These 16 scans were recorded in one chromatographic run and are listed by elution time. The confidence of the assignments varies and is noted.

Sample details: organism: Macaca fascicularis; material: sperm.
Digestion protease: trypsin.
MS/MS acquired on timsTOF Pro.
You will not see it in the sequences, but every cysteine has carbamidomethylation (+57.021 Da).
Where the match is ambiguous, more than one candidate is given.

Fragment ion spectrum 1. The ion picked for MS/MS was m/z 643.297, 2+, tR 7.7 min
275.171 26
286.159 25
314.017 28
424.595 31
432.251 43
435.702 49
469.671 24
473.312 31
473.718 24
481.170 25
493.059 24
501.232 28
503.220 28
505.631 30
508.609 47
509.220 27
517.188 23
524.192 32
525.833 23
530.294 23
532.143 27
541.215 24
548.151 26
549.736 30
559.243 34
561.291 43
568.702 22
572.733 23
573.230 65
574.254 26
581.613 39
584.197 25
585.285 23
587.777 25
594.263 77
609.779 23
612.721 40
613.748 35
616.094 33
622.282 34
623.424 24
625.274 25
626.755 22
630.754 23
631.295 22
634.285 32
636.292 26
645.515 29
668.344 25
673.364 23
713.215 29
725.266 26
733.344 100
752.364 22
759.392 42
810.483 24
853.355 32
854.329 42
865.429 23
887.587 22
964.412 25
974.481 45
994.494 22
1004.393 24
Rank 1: VANMHGDETVGR (tentative)
Annotated peaks: 432.25 y4+; 435.70 y8++; 501.23 y9++; 549.74 y10-NH3++; 561.29 y5+; 634.29 precursor-H2O++; 733.34 y7+; 853.36 y8-NH3+; 854.33 b8+

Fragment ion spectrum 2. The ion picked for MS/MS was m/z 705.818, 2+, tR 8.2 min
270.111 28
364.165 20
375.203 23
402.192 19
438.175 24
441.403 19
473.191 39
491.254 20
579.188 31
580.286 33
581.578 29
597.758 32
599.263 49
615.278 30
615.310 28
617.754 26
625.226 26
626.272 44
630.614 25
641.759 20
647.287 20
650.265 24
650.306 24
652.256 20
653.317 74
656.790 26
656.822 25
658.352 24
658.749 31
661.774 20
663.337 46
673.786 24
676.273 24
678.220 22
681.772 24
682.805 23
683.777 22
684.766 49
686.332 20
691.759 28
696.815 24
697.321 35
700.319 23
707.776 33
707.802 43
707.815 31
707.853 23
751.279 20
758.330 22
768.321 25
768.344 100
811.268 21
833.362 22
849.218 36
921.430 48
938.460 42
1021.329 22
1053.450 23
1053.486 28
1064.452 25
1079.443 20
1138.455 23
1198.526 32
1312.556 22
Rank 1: VNSGDGIDYSQQK (tentative)
Annotated peaks: 473.19 b5+; 599.26 y11++; 626.27 b7-NH3+; 647.29 y12-H2O++; 653.32 y5+; 696.82 precursor-H2O++; 697.32 precursor-NH3++; 758.33 b8+; 768.34 y6+; 921.43 y8-NH3+; 938.46 y8+; 1053.49 y9+

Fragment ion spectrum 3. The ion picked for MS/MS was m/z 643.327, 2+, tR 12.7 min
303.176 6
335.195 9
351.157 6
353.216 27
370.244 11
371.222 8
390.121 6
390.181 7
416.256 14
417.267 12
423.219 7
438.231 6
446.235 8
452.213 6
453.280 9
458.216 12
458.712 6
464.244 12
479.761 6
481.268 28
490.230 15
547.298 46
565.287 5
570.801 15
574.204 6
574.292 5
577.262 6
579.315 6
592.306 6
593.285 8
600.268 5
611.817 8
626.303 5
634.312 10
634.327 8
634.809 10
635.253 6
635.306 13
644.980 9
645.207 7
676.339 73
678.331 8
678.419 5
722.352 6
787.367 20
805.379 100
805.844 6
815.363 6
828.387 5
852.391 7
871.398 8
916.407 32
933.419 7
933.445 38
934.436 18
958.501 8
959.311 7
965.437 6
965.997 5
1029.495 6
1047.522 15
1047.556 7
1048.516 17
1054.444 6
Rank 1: [-18.0106]-EKLQEEMLQR (fair)
Annotated peaks: 303.18 y2+; 353.22 b3+; 370.24 internal-KLQ; 416.26 y3+; 453.28 a4+; 458.22 y7-H2O++; 458.71 y7-NH3++; 464.24 b4-NH3+; 481.27 b4+; 547.30 y4+; 592.31 b5-H2O+; 593.29 b5-NH3+; 634.33 precursor-H2O++; 634.81 precursor-NH3++; 635.31 precursor-NH3++ isotope; 676.34 y5+; 787.37 y6-H2O+; 805.38 y6+; 852.39 b7-H2O+; 916.41 y7-NH3+; 933.45 y7+; 1029.50 y8-NH3+

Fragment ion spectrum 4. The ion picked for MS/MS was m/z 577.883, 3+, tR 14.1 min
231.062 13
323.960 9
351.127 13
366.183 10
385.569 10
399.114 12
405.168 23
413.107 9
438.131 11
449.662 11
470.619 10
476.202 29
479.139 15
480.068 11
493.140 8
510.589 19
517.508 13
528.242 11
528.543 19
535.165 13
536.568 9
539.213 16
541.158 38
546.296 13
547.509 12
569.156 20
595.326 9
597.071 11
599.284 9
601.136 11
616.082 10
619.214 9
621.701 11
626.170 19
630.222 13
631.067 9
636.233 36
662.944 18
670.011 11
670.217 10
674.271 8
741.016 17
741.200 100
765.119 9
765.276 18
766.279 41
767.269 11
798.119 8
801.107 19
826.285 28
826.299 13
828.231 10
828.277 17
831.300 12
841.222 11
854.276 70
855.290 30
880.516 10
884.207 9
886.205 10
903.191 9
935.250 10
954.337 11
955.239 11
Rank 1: [-18.0106]-ECCHGDLLECADDR (fair)
Annotated peaks: 405.17 y3+; 476.20 y4+; 541.16 a4+; 569.16 b4+; 619.21 y5-NH3+; 626.17 b5+; 636.23 y5+; 741.20 b6+; 765.28 y6+; 826.29 a7+; 854.28 b7+

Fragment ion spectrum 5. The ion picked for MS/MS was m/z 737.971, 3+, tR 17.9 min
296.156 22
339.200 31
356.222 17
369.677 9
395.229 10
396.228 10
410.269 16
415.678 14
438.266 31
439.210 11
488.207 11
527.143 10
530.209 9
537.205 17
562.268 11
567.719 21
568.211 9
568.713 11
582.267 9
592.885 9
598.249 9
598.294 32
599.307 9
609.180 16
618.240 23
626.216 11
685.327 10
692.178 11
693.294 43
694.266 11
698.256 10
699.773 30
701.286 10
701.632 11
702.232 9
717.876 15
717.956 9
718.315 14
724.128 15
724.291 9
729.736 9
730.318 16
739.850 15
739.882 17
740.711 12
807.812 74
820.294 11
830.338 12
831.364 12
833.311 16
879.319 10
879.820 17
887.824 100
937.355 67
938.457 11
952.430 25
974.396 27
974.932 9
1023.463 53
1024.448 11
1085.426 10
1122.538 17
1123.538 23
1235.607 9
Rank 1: AT[-18.0106]ALVCSEYTCSGHGVCDSR (good)
Annotated peaks: 339.20 b4+; 410.27 a5+; 415.68 y7++; 438.27 b5+; 537.21 y4+; 567.72 y10++; 598.29 b6+; 618.24 y11++; 685.33 b7+; 693.29 y6+; 699.77 y12++; 807.81 y14++; 830.34 y7+; 879.32 y15-NH3++; 879.82 y15-NH3++ isotope; 887.82 y15++; 937.36 y16++; 974.40 y9+

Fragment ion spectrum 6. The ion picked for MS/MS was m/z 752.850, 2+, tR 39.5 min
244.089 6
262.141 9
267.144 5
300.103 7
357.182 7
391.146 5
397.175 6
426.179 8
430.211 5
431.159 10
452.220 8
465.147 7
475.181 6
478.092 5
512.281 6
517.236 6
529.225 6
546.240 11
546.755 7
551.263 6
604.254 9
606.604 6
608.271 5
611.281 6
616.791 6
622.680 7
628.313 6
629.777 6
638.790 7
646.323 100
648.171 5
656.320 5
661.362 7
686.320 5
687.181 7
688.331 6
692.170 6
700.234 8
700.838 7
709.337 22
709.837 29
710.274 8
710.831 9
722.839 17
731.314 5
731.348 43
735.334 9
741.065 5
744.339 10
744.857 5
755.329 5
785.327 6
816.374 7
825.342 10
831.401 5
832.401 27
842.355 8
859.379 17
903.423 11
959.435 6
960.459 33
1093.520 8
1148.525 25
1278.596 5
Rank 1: GK[+43.0058]QGMGAWPTWSR (fair); [+43.0058]-GKQGMGAWPTWSR (speculative)
Annotated peaks (top candidate): 357.18 b3+; 397.18 b4-NH3+; 430.21 y3-H2O+; 452.22 y7++; 628.31 y5-H2O+; 638.79 y11++; 646.32 y5+; 744.34 precursor-NH3++; 832.40 y6+; 842.36 b8-NH3+; 859.38 b8+; 960.46 y8+; 1148.53 y10+

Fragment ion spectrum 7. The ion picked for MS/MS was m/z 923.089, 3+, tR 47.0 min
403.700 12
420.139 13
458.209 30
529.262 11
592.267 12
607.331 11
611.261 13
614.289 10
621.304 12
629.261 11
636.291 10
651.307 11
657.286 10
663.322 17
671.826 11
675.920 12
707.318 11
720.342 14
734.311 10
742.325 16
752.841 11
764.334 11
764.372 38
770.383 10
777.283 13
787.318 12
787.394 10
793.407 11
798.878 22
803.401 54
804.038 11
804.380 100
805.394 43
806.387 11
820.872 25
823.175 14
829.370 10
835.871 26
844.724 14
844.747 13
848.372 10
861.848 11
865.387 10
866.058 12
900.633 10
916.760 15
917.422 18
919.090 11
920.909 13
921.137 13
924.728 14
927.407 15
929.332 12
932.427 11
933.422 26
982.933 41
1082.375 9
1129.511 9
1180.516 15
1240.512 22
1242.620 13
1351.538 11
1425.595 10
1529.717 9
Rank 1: AYHEQLSVAEITNACFEPAN[+0.9840]QM[+15.9949]VK (tentative); AYHEQLSVAEITNACFEPANQ[+0.9840]M[+15.9949]VK (speculative)
Annotated peaks (top candidate): 458.21 y8-H2O++; 621.30 b11++; 629.26 b5+; 636.29 y5+; 663.32 b12-NH3++; 671.83 b12++; 707.32 y6+; 720.34 b13-NH3++; 764.37 b14++; 804.38 y7+; 829.37 b7+; 835.87 b15-NH3++; 917.42 precursor-NH3+++; 933.42 y8+; 1240.51 y10+; 1425.60 y12+

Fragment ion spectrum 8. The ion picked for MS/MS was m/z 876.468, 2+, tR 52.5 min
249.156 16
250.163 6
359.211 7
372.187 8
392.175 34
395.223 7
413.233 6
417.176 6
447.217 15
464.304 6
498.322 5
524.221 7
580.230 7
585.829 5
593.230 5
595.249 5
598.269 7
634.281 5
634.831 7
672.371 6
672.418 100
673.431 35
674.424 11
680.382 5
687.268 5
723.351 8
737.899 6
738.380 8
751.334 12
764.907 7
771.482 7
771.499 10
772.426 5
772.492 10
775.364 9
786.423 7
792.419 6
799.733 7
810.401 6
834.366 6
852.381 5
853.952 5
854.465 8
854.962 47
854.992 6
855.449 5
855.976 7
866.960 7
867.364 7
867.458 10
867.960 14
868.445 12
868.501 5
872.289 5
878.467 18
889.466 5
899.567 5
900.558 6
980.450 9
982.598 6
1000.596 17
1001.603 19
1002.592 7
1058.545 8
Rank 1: GTAYVSATTGAVATALGLK (tentative)
Annotated peaks: 673.43 y7+; 772.49 y8+; 867.96 precursor-NH3++; 900.56 y10+; 980.45 b11+; 1001.60 y11+

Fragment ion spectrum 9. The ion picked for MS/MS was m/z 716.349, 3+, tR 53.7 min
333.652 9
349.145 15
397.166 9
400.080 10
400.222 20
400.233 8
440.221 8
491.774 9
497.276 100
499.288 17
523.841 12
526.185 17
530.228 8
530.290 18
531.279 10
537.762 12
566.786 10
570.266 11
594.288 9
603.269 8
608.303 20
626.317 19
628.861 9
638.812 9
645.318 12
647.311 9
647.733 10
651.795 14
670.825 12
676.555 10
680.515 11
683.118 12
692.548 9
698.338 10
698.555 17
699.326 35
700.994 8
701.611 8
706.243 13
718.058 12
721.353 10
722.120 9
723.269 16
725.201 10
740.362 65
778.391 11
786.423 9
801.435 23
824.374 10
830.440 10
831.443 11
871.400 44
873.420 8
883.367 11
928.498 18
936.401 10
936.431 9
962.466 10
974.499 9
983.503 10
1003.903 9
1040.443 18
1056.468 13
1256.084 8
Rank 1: DATSK[+43.0058]VALVYGQMNEPPGAR (speculative)
Annotated peaks: 349.15 internal-YGQ; 400.23 y4+; 497.28 y5+; 537.76 b10-NH3++; 608.30 y6-H2O+; 626.32 y6+; 638.81 b12++; 645.32 b6+; 698.34 b7-H2O+; 699.33 b7-NH3+; 740.36 y7+; 871.40 y8+; 928.50 b9+; 1056.47 y10+

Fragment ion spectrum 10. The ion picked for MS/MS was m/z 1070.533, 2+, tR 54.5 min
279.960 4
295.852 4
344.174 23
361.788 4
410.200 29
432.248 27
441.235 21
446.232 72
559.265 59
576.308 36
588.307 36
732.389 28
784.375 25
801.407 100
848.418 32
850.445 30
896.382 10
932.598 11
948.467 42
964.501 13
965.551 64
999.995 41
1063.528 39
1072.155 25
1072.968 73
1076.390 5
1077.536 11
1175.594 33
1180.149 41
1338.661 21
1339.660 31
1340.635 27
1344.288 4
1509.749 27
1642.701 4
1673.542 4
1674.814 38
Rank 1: AAQLGFGGVYVQTDVGGSGLSR selected as M+1 (good)
Annotated peaks: 432.25 y4+; 441.24 b5+; 576.31 y6+; 588.31 b6+; 732.39 y8+; 801.41 b9+; 948.47 y10+; 964.50 b10+; 1175.59 y12+; 1338.66 y13+; 1339.66 y13+ isotope

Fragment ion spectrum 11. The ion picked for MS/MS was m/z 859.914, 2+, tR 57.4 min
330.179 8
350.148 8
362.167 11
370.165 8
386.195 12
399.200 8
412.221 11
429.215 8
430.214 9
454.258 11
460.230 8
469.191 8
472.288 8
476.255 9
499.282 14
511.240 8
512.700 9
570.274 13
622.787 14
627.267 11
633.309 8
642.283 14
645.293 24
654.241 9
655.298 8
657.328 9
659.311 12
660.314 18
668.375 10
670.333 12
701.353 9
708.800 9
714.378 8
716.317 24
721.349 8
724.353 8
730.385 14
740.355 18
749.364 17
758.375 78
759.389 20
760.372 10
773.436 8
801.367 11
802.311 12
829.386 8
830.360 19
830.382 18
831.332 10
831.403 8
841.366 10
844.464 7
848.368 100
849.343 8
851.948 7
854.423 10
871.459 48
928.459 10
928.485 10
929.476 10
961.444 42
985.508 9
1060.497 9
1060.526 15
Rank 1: GITNLCVIGGDGSLTGAN (good)
Annotated peaks: 362.17 y4+; 386.20 b4+; 499.28 b5+; 642.28 b6-NH3+; 659.31 b6+; 716.32 y8-H2O+; 730.39 a7+; 740.36 b7-H2O+; 758.38 b7+; 830.36 y10-H2O+; 831.33 y10-NH3+; 848.37 y10+; 854.42 b8-NH3+; 871.46 b8+; 928.49 b9+; 961.44 y11+; 985.51 b10+; 1060.53 y12+

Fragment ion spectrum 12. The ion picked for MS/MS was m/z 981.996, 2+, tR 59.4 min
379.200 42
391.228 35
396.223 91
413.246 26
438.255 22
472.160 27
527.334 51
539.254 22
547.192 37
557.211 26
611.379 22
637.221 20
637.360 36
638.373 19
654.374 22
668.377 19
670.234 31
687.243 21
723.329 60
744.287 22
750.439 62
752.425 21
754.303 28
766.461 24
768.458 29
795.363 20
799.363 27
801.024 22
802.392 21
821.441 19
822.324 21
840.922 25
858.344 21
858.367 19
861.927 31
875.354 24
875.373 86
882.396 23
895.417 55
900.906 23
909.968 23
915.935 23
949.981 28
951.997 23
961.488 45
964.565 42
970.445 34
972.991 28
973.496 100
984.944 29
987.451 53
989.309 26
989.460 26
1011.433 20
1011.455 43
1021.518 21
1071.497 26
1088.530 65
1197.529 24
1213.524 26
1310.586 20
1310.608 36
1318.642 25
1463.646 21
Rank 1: no reliable match

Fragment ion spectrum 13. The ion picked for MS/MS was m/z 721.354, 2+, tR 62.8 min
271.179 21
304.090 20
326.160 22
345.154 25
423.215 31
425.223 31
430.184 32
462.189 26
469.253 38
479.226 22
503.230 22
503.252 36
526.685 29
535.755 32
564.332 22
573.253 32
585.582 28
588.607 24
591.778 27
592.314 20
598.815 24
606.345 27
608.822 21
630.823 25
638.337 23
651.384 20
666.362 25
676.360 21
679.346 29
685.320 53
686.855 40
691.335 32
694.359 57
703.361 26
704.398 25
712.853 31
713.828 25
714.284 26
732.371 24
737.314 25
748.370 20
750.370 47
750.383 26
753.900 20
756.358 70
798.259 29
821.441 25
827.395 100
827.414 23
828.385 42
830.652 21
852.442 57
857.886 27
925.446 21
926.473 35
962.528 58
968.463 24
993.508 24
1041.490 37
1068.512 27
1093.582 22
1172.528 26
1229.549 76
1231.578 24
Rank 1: VIGMDVAASEFFR (firm)
Annotated peaks: 469.25 y3+; 685.32 y5+; 712.85 precursor-NH3++; 756.36 y6+; 827.41 y7+; 926.47 y8+; 1041.49 y9+; 1172.53 y10+; 1229.55 y11+

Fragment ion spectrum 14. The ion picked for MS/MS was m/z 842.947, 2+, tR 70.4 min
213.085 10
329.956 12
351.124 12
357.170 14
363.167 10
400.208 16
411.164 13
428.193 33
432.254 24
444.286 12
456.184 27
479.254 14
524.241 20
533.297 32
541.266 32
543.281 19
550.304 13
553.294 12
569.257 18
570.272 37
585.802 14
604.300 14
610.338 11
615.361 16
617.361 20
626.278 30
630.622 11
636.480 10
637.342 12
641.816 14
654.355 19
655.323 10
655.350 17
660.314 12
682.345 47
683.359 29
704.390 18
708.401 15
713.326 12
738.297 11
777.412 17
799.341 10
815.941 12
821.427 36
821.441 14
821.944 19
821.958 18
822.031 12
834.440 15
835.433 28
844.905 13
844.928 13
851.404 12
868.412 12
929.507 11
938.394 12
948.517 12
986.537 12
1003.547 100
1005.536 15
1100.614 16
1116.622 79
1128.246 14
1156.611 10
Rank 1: GPDWILGEIK[+43.0058]TSGLR (good)
Annotated peaks: 432.25 y4+; 456.18 b4+; 533.30 y5+; 550.30 y10-NH3++; 569.26 b5+; 615.36 y11++; 654.36 a6+; 682.35 b6+; 704.39 y6+; 708.40 y12++; 834.44 precursor-NH3++; 868.41 b8+; 929.51 y8-NH3+; 986.54 y9-NH3+; 1003.55 y9+; 1116.62 y10+

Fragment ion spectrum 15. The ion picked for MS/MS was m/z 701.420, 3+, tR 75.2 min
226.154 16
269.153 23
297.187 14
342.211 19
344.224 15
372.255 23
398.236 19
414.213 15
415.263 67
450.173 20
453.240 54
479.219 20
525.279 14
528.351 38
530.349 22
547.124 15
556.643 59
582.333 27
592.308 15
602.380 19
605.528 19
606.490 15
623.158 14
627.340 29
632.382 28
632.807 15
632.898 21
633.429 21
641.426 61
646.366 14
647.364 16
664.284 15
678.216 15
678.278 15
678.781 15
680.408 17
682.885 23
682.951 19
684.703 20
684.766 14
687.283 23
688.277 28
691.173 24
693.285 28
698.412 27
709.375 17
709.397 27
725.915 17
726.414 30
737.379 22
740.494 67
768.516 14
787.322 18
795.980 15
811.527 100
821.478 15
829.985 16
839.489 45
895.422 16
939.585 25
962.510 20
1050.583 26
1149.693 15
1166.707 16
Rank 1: VTIAQGGVLPNIQAVLLPK[+43.0058]K (good); VTIAQGGVLPNIQAVLLPKK[+43.0058] (speculative)
Annotated peaks (top candidate): 398.24 y3-NH3+; 415.26 y3+; 453.24 internal-PNIQ; 528.35 y4+; 627.34 b7+; 632.38 y11++; 641.43 y5+; 680.41 y12-NH3++; 698.41 a8+; 709.38 b8-NH3+; 726.41 b8+; 740.49 y6+; 811.53 y7+; 821.48 b9-H2O+; 839.49 b9+; 939.59 y8+; 1050.58 b11+; 1149.69 y10-NH3+; 1166.71 y10+

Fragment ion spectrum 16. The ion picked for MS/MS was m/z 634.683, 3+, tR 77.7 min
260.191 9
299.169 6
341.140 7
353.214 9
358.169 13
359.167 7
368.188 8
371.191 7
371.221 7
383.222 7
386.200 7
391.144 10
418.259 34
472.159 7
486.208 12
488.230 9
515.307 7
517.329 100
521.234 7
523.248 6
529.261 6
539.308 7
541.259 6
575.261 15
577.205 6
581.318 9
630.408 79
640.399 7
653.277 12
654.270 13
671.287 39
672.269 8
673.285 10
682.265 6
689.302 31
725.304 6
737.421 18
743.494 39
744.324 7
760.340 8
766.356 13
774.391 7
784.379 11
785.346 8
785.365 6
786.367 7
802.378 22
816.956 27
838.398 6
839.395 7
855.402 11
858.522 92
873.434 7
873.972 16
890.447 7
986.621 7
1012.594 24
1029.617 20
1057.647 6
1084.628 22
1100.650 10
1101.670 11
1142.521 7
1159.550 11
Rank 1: INASTDSLAK[+43.0058]DLIVSALK (good)
Annotated peaks: 260.19 y2+; 299.17 b3+; 358.17 internal-AK[+43.0058]D; 368.19 b4-H2O+; 386.20 b4+; 391.14 internal-STDS; 418.26 y4+; 515.31 y9++; 517.33 y5+; 630.41 y6+; 671.29 b7-H2O+; 672.27 b7-NH3+; 689.30 b7+; 743.49 y7+; 774.39 a8+; 784.38 b8-H2O+; 785.37 b8-NH3+; 802.38 b8+; 855.40 b9-H2O+; 858.52 y8+; 873.43 b9+; 1012.59 y9-NH3+; 1029.62 y9+; 1100.65 y10+; 1142.52 b11-NH3+; 1159.55 b11+